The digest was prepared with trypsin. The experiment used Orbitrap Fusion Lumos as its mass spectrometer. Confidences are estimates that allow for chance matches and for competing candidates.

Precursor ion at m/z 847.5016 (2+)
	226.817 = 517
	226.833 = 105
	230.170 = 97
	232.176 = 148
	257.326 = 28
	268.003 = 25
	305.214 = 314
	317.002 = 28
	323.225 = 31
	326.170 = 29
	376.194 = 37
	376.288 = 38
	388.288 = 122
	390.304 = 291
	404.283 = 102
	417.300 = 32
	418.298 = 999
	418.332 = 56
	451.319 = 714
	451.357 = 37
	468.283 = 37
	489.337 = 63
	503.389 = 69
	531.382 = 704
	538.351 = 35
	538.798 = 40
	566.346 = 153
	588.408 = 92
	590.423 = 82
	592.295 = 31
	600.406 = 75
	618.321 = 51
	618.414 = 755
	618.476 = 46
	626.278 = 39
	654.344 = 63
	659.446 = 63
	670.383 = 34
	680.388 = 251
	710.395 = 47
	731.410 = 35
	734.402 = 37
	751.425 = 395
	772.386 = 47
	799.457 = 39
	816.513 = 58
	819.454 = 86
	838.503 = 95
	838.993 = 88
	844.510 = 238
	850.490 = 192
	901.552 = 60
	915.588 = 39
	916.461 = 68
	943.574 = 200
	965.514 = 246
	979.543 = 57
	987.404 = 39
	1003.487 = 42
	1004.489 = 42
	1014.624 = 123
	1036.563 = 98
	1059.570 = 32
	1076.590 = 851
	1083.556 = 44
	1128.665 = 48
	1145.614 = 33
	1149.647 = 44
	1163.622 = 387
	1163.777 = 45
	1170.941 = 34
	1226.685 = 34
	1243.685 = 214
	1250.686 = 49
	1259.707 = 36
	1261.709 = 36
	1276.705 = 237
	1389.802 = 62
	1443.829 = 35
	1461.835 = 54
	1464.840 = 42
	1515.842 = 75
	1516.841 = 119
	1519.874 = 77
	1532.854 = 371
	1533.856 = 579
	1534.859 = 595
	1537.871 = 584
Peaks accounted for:
y1	451.319
y2	566.346
y3	680.388
y4	751.425
y5	850.490
y6	979.543
y7	1076.590
y7^2	538.798
y8	1163.622
y9	1276.705
b1	418.298
b2	531.382
b3	618.414
b5	844.510
b6	943.574
b7	1014.624
b8	1128.665
b9	1243.685
y4-NH3	734.402
y7-NH3	1059.570
y8-H2O	1145.614
b3-H2O	600.406
a1	390.304
a2	503.389
a3	590.423
a5	816.513
a6	915.588
p-H2O^2	838.503
p-NH3^2	838.993
PEV internal	326.170
PEVAND internal	626.278
cleaved tag	305.214
Top candidate: (+304.21)-LLSPEVANDK(+304.21)
Estimated probability: 0.99
Molecular formula: C63[13C]14H130N14[15N]4O23; Monoisotopic mass: 1692.9907 Da; Precursor mass error: -1.2 ppm; Cleavages seen: 9 of 9
Looks chimeric with: (+304.21)-IAVAGGQENM(+15.99)TLAPHLLENSR (3+, m/z 847.78): y3 376.194, b2 489.337, b3 588.408, y5 618.321, y8 965.514, y11 1250.686